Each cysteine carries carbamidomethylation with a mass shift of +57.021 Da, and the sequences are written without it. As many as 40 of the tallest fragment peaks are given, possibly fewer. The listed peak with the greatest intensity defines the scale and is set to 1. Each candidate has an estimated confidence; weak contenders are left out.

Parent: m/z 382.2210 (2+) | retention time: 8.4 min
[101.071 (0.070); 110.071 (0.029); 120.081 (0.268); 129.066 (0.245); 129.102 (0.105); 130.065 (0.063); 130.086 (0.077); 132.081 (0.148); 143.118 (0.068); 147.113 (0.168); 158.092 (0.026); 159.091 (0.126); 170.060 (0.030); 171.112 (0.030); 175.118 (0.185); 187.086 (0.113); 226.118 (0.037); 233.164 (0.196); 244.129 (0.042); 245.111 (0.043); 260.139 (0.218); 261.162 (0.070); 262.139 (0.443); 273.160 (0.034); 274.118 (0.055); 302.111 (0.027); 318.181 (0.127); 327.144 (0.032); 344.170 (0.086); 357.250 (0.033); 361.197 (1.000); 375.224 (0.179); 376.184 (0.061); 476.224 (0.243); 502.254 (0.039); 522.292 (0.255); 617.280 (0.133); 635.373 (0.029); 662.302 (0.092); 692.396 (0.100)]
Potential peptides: {"AGLFIDK": "secure"}
Mass error: -0.2 ppm
Intensity explained: 42%
Residues whose order the peaks leave open: none
Peak assignments: 101.071 [a2], 120.081 [immonium F], 129.066 [b2], 129.102 [y1-H2O], 130.086 [y1-NH3], 147.113 [y1], 244.129 [y2-H2O], 245.111 [y2-NH3], 262.139 [y2], 318.181 [int. GLF], 375.224 [y3], 376.184 [int. FID], 522.292 [y4], 635.373 [y5], 692.396 [y6]

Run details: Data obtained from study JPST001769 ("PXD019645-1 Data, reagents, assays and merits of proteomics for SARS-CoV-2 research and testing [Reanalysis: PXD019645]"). Proteolysis: trypsin. Mass spectrometer used: Orbitrap Fusion Lumos.